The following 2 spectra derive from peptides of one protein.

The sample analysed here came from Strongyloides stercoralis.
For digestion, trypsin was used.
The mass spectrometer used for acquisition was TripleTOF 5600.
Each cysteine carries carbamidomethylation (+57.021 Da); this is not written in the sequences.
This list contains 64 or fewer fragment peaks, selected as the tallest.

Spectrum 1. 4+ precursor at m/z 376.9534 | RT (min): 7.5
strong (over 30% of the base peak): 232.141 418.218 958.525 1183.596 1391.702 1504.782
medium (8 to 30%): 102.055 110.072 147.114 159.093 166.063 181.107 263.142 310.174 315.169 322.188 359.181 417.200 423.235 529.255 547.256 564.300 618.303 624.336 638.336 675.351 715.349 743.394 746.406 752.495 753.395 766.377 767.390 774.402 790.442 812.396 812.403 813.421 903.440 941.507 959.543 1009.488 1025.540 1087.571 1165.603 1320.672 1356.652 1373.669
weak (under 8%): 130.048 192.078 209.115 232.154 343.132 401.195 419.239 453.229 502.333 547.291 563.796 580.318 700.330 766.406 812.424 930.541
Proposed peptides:
1) IAHGTGRPPAEWGR (99%)
Interpreted peaks: 1183.596 is y11, 1391.702 is y13, 418.218 is y3, 1504.782 is parent, 958.525 is b10, 232.141 is y2, 1320.672 is y12, 110.072 is immonium H, 1087.571 is b11, 790.442 is b8, 529.255 is y4-18, 1165.603 is y11-18, 547.256 is y4, 102.055 is immonium E, 1373.669 is y13-18, 715.349 is y6, 1025.540 is y9, 159.093 is immonium W, 322.188 is b3, 564.300 is y10(2+) M+1, 618.303 is y5, 812.403 is y7, 941.507 is b10-17, 563.796 is y10(2+), 401.195 is y3-17

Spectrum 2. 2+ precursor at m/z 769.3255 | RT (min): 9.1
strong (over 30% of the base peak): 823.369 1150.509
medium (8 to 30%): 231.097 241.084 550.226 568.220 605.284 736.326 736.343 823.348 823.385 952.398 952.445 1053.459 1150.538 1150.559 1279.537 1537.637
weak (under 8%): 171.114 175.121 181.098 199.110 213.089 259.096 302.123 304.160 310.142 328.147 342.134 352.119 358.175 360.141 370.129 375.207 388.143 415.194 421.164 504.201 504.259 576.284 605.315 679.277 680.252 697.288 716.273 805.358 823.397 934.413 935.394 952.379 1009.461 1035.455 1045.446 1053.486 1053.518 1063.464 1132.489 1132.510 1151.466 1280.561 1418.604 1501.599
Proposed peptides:
1) EEEPTESMTEAER (99%)
Interpreted peaks: 1150.509 is y10, 823.369 is y7, 1537.637 is parent, 952.398 is y8, 605.284 is y5, 1053.459 is y9, 241.084 is b2-18, 736.326 is y6, 1279.537 is y11, 568.220 is b5-18, 231.097 is a2, 259.096 is b2, 370.129 is b3-18, 1035.455 is y9-18, 310.142 is internal-EPT-18, 1132.489 is y10-18, 328.147 is internal-EPT, 304.160 is y2, 358.175 is y3-17, 935.394 is y8-17, 805.358 is y7-18, 171.114 is internal-PT-28, 175.121 is y1, 181.098 is internal-PT-18, 199.110 is internal-PT, 360.141 is a3

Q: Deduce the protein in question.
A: Troponin T (A0A913HB44).

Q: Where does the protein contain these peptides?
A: EEEPTESMTEAER (69-81), IAHGTGRPPAEWGR (346-359).

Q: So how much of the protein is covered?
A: The coverage comes to 27 of 422 residues, or 6%.